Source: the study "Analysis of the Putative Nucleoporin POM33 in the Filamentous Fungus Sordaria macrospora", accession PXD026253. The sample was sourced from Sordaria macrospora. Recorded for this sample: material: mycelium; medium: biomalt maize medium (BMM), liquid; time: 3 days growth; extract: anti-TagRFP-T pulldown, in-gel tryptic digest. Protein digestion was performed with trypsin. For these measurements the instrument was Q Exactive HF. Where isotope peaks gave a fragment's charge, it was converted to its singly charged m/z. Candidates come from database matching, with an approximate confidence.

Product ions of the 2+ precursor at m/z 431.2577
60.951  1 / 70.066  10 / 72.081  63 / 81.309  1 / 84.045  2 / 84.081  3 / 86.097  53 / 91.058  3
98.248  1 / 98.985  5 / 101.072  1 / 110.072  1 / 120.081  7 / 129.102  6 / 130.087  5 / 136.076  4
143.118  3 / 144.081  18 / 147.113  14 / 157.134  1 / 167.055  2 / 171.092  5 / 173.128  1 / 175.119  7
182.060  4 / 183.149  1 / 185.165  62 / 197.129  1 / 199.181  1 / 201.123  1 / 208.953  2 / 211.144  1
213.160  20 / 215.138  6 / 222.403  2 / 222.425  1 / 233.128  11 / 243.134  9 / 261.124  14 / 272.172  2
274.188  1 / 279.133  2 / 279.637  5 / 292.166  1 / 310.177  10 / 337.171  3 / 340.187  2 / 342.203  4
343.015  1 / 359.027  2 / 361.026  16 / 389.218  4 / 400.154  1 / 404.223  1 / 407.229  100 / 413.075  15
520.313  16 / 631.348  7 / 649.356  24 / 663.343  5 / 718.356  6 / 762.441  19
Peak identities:
* 147.113 = y1
* 520.313 = y4
* 649.356 = y5
* 762.441 = y6
* 213.160 = b2
* 342.203 = b3
* 129.102 = y1-18
* 130.087 = y1-17
* 631.348 = y5-18
* 185.165 = a2
* 215.138 = internal IT[+27.9949]-28
* 243.134 = internal IT[+27.9949]
* 261.124 = internal M[+15.9949]L
* 72.081 = imm(V)
* 84.081 = imm(K-17)
* 86.097 = imm(L/I)
Suggested sequence: VIT[+27.9949]M[+15.9949]LLK
Certainty: 0.90
Calculated monoisotopic mass: 860.5041 Da
Bonds covered: 4 of 6
Source protein: ABC transporter domain-containing protein (SMACR_00699, A0A8S9A041)
Protein positions: 286-292
Species: Sordaria macrospora
Measured neutral mass: 860.501 Da